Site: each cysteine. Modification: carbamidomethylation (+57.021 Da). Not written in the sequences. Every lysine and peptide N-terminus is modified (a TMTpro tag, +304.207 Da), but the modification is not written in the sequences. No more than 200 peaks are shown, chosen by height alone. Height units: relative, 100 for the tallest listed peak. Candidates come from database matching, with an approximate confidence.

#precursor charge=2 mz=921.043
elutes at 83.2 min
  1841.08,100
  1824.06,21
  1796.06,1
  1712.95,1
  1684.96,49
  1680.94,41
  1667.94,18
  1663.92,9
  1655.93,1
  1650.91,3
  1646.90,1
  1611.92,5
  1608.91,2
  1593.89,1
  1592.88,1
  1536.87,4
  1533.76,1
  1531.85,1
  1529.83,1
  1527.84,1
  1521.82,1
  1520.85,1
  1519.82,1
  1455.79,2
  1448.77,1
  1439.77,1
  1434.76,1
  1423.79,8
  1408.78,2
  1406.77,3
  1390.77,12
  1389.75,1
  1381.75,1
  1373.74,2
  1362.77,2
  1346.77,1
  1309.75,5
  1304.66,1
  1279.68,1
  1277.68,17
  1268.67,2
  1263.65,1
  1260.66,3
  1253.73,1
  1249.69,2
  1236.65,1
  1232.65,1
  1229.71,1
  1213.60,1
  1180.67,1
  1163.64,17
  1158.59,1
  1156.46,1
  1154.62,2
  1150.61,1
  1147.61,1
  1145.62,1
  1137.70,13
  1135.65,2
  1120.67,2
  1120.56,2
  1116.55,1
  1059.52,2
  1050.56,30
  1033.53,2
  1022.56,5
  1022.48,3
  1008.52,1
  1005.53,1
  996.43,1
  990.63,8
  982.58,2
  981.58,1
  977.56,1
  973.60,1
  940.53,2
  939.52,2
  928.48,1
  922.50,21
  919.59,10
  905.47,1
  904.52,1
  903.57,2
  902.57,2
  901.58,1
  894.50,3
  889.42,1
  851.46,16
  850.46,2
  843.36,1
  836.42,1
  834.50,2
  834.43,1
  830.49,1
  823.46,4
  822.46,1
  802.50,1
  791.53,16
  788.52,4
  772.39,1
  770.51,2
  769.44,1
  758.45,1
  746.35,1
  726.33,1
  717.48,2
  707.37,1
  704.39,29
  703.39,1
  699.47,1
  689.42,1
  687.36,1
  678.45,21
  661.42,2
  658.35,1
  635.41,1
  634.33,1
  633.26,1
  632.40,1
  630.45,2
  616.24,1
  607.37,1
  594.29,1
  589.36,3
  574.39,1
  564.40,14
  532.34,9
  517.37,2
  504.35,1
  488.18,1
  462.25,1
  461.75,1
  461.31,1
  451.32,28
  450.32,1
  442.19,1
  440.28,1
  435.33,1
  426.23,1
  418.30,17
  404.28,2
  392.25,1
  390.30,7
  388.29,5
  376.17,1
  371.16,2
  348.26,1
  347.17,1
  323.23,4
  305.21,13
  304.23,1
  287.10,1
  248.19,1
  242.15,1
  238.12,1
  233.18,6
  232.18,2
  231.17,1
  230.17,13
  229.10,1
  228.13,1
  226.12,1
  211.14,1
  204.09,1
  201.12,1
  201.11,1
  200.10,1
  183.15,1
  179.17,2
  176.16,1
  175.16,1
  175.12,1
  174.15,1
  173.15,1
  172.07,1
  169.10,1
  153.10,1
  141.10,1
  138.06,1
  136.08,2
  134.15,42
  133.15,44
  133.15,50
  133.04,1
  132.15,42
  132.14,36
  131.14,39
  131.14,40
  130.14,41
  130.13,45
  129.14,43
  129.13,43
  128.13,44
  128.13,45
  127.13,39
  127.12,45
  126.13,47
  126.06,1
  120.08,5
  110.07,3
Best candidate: LNGDFAQLNLK [high]
Intensity explained: 76%
Bonds covered: 9 of 10
Source protein: Cadherin-2 (Cdh2, Q9Z1Y3)
Order not fixed by the main ion series: A6-Q7
Peak identities: 120.08 (Imm-F) | 126.13 (tag reporter) | 127.12 (tag reporter) | 127.13 (tag reporter) | 128.13 (tag reporter) | 128.13 (tag reporter) | 129.13 (tag reporter) | 129.14 (tag reporter) | 130.13 (tag reporter) | 130.14 (tag reporter) | 131.14 (tag reporter) | 131.14 (tag reporter) | 132.14 (tag reporter) | 132.15 (tag reporter) | 133.15 (tag reporter) | 133.15 (tag reporter) | 134.15 (tag reporter) | 172.07 (internal NG) | 200.10 (internal AQ) | 228.13 (internal LN) | 242.15 (internal QL) | 287.10 (internal NGD) | 305.21 (intact tag) | 347.17 (internal FAQ) | 390.30 (a1) | 418.30 (b1) | 451.32 (y1) | 504.35 (a2) | 532.34 (b2) | 564.40 (y2) | 589.36 (b3) | 661.42 (y3-NH3) | 678.45 (y3) | 687.36 (b4-NH3) | 703.39 (y10-H2O^2) | 704.39 (b4) | 791.53 (y4) | 823.46 (a5) | 834.43 (b5-NH3) | 851.46 (b5) | 902.57 (y5-NH3) | 903.57 (y5-NH3 isotope) | 905.47 (b6-NH3) | 973.60 (y6-NH3) | 990.63 (y6) | 1022.56 (a7) | 1033.53 (b7-NH3) | 1050.56 (b7) | 1120.67 (y7-NH3) | 1135.65 (a8) | 1137.70 (y7) | 1145.62 (b8-H2O) | 1163.64 (b8) | 1249.69 (a9) | 1260.66 (b9-NH3) | 1277.68 (b9) | 1309.75 (y9) | 1362.77 (a10) | 1373.74 (b10-NH3) | 1390.77 (b10) | 1406.77 (y10-NH3) | 1423.79 (y10) | 1841.08 (p)

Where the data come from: organism=Rattus norvegicus. Sample details: material: hippocampus; time: young adult (8 weeks old at start); tmt mix: ethanol gavage and water gavage rats; fraction: 12. Digestion: trypsin. Measurements were performed with Q Exactive HF as the instrument.